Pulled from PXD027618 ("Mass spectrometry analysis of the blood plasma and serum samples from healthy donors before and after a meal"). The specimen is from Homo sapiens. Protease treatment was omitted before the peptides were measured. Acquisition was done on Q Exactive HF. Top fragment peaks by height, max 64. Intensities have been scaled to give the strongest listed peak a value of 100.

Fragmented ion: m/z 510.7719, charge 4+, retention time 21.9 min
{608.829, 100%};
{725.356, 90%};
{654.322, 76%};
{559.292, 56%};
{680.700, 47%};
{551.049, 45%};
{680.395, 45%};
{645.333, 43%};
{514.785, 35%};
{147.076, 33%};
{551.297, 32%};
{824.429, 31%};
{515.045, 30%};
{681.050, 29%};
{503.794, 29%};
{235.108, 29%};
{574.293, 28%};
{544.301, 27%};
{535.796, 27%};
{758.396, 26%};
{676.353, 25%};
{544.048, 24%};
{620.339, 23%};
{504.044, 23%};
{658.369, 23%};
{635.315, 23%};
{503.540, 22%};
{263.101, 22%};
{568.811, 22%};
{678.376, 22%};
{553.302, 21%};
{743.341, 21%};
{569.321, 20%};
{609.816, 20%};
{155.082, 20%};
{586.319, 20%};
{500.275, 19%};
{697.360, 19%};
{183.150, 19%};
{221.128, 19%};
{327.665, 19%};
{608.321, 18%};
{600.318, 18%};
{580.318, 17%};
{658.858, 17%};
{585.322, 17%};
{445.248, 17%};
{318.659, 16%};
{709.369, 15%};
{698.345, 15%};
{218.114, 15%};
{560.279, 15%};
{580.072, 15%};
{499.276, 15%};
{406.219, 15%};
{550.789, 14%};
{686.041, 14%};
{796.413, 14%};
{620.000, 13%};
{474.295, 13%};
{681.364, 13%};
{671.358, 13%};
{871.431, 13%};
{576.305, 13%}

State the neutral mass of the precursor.
The calculation (m/z − 1.00728) × 4 returns 2039.058 Da.

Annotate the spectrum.
y(11)++ 608.829
b(7)+ 725.356
b(6)+ 654.322
y(10)++ 559.292
y(1)+ 147.076
b(8)+ 824.429
y(17)+++ isotope 620.339
y(12)++ 658.369
b(11)++ 568.811
y(15)+++ 553.302
a(2)+ 155.082
y(16)+++ 586.319
a(7)+ 697.360
b(6)++ 327.665
b(17)+++ 608.321
y(11)-NH3++ 600.318
b(6)-H2O++ 318.659
y(2)+ 218.114
y(11)+++ 406.219
y(10)-NH3++ 550.789
y(17)+++ 620.000
y(4)+ 474.295

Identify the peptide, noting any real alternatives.
(pyro)-QATVRDAVVGRPSMDKKAQ
Confidence: near certain

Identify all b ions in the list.
b6, b7, b8, b11 and b17.

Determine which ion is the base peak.
At m/z 608.829: y(11)++, corresponding to the last 11 residues (VGRPSMDKKAQ), charge 2+.

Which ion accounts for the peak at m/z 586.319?
At m/z 586.319 the ion is y(16)+++, which denotes the last 16 residues (VRDAVVGRPSMDKKAQ), charge 3+.

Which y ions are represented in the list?
y1, y2, y4, y10, y11, y12, y15, y16 and y17.